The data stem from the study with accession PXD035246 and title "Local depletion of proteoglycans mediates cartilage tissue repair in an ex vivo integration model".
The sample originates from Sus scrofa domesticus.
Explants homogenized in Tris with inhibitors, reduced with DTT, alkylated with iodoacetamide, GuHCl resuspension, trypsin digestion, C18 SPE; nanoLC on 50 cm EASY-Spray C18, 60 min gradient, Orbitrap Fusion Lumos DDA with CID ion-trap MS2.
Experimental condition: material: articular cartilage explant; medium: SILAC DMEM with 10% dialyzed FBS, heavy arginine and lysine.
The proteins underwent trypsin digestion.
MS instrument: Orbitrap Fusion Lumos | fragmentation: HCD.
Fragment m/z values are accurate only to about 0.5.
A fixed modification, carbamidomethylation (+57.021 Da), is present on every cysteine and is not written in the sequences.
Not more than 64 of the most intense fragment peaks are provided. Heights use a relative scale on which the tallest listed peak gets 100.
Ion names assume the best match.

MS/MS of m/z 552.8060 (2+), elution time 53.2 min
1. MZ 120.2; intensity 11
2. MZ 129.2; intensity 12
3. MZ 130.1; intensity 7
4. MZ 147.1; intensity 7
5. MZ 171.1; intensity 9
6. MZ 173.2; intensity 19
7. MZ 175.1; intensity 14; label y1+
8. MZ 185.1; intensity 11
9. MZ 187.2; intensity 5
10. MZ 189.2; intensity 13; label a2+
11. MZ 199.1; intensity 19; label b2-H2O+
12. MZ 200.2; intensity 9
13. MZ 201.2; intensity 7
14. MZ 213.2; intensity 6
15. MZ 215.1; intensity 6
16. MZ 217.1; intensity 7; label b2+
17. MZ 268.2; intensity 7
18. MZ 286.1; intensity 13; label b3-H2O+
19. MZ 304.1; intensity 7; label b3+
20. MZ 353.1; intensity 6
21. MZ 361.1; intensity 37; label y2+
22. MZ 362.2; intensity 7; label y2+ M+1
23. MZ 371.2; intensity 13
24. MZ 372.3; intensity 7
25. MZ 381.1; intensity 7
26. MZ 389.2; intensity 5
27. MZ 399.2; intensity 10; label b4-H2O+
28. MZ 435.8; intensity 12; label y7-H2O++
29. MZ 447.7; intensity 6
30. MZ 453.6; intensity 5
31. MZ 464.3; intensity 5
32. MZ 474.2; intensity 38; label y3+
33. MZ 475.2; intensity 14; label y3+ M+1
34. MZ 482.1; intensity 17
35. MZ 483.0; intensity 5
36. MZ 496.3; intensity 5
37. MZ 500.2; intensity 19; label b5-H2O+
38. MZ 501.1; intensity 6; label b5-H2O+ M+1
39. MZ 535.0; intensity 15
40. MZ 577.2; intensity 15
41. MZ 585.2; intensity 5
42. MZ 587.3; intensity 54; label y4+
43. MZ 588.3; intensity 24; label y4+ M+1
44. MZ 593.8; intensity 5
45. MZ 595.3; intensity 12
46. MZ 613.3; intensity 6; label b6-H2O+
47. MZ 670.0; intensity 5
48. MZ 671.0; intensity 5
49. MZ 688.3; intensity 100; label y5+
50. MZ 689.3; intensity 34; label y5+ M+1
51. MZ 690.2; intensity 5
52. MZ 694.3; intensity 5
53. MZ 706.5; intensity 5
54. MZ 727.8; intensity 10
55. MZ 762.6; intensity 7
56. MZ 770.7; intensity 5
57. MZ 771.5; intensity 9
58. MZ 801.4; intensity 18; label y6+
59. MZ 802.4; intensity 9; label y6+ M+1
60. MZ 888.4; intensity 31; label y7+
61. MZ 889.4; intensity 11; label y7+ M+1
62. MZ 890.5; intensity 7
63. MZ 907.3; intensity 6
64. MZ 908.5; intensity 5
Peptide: ESSLTLLWR (confidence 0.99)
Backbone bonds with an ion: 7 of 8 | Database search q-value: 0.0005